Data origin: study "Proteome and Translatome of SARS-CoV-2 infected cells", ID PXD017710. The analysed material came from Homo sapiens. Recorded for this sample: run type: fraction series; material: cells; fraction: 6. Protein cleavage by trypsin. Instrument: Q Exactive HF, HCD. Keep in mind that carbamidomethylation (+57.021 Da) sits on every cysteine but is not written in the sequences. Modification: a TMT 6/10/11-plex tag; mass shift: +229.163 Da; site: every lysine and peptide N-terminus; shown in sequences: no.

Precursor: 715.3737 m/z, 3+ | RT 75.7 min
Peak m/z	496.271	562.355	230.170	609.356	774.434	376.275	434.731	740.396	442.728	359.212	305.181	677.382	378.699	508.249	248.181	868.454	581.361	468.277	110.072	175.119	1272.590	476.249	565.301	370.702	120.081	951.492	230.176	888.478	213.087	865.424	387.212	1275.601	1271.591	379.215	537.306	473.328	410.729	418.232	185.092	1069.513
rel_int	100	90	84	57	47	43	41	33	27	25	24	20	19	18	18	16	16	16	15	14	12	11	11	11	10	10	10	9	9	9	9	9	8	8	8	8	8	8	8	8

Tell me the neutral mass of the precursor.
A neutral mass of 2143.099 Da follows from (m/z − 1.00728) × 3.

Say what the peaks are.
496.27	b2+
562.36	y2+
230.17	tag ion
609.36	b3+
774.43	y4+
376.28	y1+
434.73	b5++
740.40	b4+
359.21	b1+
305.18	b3++
677.38	y3+
508.25	b6++
868.45	b5+
581.36	a3+
468.28	a2+
110.07	immonium H
370.70	b4++
951.49	b6-CH4SO+
888.48	y5+
213.09	internal PD
185.09	internal PD-CO

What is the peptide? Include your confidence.
EHIMQM[Oxidation]LQNPDWK [99%]

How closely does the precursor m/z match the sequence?
Calc. m/z 715.3726, error +1.5 ppm.

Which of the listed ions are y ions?
y1, y2, y3, y4 and y5.

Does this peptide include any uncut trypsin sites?
Zero.

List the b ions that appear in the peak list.
b1, b2, b3, b4, b5 and b6.